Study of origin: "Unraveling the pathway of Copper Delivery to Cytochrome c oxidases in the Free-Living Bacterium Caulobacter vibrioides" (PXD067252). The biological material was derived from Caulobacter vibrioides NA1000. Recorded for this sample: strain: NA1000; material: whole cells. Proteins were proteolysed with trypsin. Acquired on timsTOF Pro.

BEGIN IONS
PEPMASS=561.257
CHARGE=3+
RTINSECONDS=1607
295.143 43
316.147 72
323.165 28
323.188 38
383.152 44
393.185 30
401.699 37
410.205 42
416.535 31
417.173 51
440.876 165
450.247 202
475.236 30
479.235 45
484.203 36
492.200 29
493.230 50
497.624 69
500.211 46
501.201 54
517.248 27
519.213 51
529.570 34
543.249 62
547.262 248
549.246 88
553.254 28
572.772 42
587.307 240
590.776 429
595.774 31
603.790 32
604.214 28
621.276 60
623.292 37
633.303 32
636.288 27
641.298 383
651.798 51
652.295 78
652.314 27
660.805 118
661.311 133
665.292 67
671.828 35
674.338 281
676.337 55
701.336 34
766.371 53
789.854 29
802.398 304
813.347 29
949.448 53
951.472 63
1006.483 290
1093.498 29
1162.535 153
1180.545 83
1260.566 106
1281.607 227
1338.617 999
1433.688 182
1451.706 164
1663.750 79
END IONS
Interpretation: DDLGTSSGFQSHQFR (0.99)
Elemental formula: C71H104N22O26
Theoretical neutral mass: 1680.7492 Da
Cleavages seen: 11 of 14
Source protein: Tryptophan 2,3-dioxygenase (kynA, Q9A4E8)
Location: 99-113
Peaks accounted for:
- 450.247: y3+
- 587.307: y4+
- 674.338: y5+
- 802.398: y6+
- 401.699: y6++
- 949.448: y7+
- 475.236: y7++
- 1006.483: y8+
- 1093.498: y9+
- 547.262: y9++
- 1180.545: y10+
- 590.776: y10++
- 1281.607: y11+
- 641.298: y11++
- 1338.617: y12+
- 1451.706: y13+
- 393.185: y6-NH3++
- 1162.535: y10-H2O+
- 660.805: y12-H2O++
- 661.311: y12-NH3++
- 1433.688: y13-H2O+
- 383.152: b4-H2O+
- 484.203: b5-H2O+
- 316.147: a3+